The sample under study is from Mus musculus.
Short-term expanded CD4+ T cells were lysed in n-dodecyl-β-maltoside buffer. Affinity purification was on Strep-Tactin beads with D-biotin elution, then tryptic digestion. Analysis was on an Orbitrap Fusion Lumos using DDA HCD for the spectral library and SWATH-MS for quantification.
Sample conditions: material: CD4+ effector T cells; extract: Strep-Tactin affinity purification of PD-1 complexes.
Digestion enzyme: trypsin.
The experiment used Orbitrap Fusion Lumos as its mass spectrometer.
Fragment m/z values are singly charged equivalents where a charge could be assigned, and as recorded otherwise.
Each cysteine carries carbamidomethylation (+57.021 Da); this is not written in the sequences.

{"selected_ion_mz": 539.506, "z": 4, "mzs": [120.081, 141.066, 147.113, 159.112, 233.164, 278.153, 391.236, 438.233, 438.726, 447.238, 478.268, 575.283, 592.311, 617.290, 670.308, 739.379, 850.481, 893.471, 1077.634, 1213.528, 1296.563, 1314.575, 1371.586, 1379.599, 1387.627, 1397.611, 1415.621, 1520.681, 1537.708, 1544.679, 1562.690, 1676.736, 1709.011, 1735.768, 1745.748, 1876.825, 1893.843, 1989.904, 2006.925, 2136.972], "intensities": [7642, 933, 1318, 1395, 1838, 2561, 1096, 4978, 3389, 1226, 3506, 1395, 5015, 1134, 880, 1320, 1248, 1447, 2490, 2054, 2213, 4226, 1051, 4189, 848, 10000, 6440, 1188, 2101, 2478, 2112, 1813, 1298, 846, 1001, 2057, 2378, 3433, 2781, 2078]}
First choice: CQSKAESSQSSVEENLLMK [fairly confident, 90%]
Mods: only the fixed ones | Chemical formula: C86H147N25O35S2 | Theoretical neutral mass: 2153.9933 Da | Explained intensity: 8% | Bonds covered: 4 of 18 | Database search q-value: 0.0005 | Protein match: Unconventional myosin-Vb (Myo5b, P21271) | Species: Mus musculus
Identified fragments:
147.113	y(1)
278.153	y(2)
391.236	y(3)
438.726	y(7)^2+